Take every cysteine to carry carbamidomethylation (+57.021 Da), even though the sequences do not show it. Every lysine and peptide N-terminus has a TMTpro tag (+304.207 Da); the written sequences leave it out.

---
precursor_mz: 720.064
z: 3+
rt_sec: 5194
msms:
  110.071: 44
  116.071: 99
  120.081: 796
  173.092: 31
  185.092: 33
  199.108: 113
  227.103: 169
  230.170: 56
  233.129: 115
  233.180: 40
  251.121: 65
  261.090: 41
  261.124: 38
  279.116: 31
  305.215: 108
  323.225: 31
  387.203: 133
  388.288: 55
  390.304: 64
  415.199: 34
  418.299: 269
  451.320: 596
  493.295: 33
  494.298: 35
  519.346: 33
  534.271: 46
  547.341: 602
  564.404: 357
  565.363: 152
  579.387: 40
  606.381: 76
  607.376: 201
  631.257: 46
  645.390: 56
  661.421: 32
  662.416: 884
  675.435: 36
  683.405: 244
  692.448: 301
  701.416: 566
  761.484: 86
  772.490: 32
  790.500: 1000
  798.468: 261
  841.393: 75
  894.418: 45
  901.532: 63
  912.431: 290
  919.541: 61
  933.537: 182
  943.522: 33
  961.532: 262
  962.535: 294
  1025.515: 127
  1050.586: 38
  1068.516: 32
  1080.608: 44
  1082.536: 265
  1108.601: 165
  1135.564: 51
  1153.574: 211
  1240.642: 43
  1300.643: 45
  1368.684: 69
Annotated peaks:
- immonium F, 120.08
- int. EP-CO, 199.11
- int. EP, 227.10
- int. PY-CO, 233.13
- int. FM-CO, 251.12
- int. ME, 261.09
- int. PY, 261.12
- int. FM, 279.12
- whole tag, 305.22
- a(1)+, 390.30
- int. PGPY, 415.20
- b(1)+, 418.30
- y(1)+, 451.32
- a(2)+, 519.35
- b(2)+, 547.34
- y(2)+, 564.40
- y(3)-H2O+, 675.44
- b(4)-H2O+, 683.41
- b(4)+, 701.42
- y(4)-H2O+, 772.49
- y(4)+, 790.50
- b(5)+, 798.47
- y(5)-H2O+, 901.53
- y(5)+, 919.54
- a(6)+, 933.54
- b(6)-H2O+, 943.52
- b(6)+, 961.53
- b(6)+ iso1, 962.54
- y(6)+, 1050.59
- a(7)+, 1080.61
- b(7)+, 1108.60
- b(9)+, 1368.68
Candidate: IEPGPYFMEPEIK (0.99)
Share of listed intensity explained: 65%; Backbone bonds with an ion: 10 of 12; From protein: HECT-type E3 ubiquitin transferase (Hecw2, D4ADD3)

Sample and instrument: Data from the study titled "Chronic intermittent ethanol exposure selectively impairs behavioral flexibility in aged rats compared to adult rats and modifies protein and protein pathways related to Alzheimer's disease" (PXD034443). Sampled organism(s): Rattus norvegicus. Sample details: material: hippocampus; time: aged (70 weeks old at start); tmt mix: ethanol gavage and water gavage rats; fraction: 1. Proteins were subjected to digestion with trypsin. Spectra were acquired on Q Exactive HF.